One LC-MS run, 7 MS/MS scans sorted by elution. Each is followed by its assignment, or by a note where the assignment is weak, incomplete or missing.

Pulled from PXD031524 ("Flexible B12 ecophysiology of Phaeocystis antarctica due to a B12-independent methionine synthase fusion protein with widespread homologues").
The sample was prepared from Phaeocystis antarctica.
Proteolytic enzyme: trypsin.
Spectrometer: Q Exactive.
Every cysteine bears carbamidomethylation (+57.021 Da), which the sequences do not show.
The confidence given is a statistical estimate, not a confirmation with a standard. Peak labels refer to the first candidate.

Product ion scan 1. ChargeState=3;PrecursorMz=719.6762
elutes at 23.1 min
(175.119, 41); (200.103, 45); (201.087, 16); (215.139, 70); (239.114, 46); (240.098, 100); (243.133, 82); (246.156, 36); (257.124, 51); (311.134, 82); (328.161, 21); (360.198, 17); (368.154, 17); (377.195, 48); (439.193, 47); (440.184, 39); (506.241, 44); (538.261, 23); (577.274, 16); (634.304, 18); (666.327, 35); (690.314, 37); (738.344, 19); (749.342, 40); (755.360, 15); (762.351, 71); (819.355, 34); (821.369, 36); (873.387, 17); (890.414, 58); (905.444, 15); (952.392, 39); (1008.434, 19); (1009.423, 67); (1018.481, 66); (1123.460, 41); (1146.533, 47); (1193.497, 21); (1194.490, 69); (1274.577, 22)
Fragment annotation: 175.119 y1, 246.156 y2, 377.195 y3, 506.241 y4, 634.304 y5, 762.351 y6, 890.414 y7, 1018.481 y8, 1146.533 y9, 1274.577 y10, 257.124 b2, 328.161 b3, 755.360 b7, 873.387 y7-NH3, 239.114 b2-H2O, 240.098 b2-NH3, 311.134 b3-NH3, 439.193 b4-H2O, 440.184 b4-NH3, 538.261 b5-H2O, 666.327 b6-H2O, 738.344 b7-NH3, 200.103 internal-QA, 201.087 internal-AE
Proposed peptide: QQAEVQAQQQQQQQEMAR (near certain)

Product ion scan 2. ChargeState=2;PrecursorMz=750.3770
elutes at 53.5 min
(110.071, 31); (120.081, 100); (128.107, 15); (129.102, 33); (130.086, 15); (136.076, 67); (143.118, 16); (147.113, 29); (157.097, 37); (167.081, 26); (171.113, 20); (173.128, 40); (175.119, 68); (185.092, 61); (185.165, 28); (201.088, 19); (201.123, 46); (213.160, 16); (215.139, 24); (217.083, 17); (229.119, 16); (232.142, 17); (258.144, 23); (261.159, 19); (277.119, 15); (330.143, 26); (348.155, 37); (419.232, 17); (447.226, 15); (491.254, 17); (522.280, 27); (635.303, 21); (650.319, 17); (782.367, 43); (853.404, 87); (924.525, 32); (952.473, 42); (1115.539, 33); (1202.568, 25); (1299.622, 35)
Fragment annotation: 175.119 y1, 635.303 y5, 782.367 y6, 853.404 y7, 952.473 y8, 1115.539 y9, 1202.568 y10, 1299.622 y11, 650.319 y11++, 201.123 b2, 173.128 a2, 143.118 internal-VA-CO, 157.097 internal-PS-CO, 167.081 internal-PS-H2O, 171.113 internal-VA, 185.092 internal-PS, 330.143 internal-PSY-H2O, 348.155 internal-PSY, 419.232 internal-VAFT, 447.226 internal-PSYV, 120.081 imm. F, 136.076 imm. Y
Proposed peptide: VTPSYVAFTETER (very likely)

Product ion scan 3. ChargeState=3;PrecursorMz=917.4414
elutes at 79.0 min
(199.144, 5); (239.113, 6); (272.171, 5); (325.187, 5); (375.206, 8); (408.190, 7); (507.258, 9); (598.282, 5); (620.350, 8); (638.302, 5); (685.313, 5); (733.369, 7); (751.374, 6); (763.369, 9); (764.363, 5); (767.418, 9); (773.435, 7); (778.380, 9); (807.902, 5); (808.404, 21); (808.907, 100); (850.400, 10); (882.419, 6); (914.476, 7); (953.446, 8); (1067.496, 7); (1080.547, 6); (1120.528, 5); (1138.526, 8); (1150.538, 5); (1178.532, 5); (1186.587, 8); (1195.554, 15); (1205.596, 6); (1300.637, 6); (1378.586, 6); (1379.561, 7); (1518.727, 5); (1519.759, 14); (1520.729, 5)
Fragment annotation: 507.258 y4, 620.350 y5, 767.418 y6, 914.476 y7, 1186.587 y10, 1300.637 y11, 778.380 y14++, 239.113 b2, 751.374 b8, 882.419 b9, 953.446 b10, 1067.496 b11, 1138.526 b12, 1195.554 b13, 598.282 b13++, 375.206 y6-H2O++, 733.369 b8-H2O, 1120.528 b12-H2O, 1178.532 b13-NH3, 638.302 b14-NH3++
Proposed peptide: HTGPGTLSMANAGPGTNGSQFFLCTVK (near certain)

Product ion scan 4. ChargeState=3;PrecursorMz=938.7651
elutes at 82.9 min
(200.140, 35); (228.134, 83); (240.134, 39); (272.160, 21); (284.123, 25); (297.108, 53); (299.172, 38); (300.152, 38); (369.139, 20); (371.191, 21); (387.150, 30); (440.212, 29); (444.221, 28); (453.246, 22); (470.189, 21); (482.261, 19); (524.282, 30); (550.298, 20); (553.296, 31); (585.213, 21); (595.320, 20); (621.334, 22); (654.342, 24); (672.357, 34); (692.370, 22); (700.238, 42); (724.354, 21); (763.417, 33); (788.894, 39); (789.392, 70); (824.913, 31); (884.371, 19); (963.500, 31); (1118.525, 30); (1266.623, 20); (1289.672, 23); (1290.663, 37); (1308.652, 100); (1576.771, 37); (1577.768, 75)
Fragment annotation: 297.108 y2, 300.152 b3, 371.191 b4, 672.357 b7, 440.212 b5-H2O, 553.296 b6-H2O, 654.342 b7-H2O, 272.160 a3
Proposed peptide: DAIASLTPAAPAAAAAAAEPEGADDDALYD (toss-up)

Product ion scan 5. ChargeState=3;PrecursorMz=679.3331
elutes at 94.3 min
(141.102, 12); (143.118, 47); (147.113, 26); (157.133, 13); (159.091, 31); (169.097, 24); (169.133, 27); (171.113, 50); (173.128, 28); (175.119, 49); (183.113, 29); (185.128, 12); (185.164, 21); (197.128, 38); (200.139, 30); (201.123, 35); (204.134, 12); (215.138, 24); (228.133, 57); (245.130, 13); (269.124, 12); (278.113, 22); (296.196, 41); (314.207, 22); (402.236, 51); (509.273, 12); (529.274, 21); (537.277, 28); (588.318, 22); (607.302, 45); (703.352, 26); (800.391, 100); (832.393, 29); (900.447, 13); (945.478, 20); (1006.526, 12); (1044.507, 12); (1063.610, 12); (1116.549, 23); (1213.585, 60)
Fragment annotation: 175.119 y1, 703.352 y5, 832.393 y6, 945.478 y7, 1116.549 y9, 1213.585 y10, 607.302 y10++, 171.113 b2, 143.118 a2, 269.124 internal-PGN
Proposed peptide: AVINYDFPGNIEDYIHR (near certain)

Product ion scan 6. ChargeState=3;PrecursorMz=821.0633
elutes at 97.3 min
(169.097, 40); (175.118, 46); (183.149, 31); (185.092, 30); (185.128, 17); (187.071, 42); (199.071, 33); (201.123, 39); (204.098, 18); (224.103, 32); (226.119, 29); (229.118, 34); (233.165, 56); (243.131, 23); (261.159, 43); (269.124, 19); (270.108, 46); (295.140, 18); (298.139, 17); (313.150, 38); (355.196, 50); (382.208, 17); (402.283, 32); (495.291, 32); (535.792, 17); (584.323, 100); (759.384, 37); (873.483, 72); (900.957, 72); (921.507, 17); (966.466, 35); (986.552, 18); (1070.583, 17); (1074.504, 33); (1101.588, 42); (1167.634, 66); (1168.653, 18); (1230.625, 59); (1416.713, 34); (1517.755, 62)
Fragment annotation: 175.118 y1, 402.283 y3, 873.483 y8, 986.552 y9, 1101.588 y10, 1230.625 y11, 1416.713 y12, 1517.755 y13, 759.384 y13++, 900.957 y16++, 966.466 y17++, 199.071 b2-H2O, 270.108 b3-H2O
Proposed peptide: ESAIEMPSVTWEDIGGLEDVKR (very likely)

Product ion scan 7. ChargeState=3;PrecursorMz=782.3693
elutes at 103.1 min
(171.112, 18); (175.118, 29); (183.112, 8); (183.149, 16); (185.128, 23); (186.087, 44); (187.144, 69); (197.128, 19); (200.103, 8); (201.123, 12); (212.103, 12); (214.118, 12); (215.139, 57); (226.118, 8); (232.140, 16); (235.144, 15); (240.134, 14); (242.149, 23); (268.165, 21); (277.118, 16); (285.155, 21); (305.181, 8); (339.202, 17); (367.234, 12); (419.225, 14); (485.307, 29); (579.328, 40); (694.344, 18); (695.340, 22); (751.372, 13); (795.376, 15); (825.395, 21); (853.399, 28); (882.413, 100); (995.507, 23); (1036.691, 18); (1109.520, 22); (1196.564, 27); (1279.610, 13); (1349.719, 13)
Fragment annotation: 305.181 y3, 419.225 y4, 695.340 y6, 853.399 y8, 215.139 b2, 197.128 b2-H2O, 187.144 a2
Proposed peptide: TIIWNGPMGVFEM[Oxidation]ASFENGTK (likely) or TIIWNGPM[Oxidation]GVFEMASFENGTK (long shot)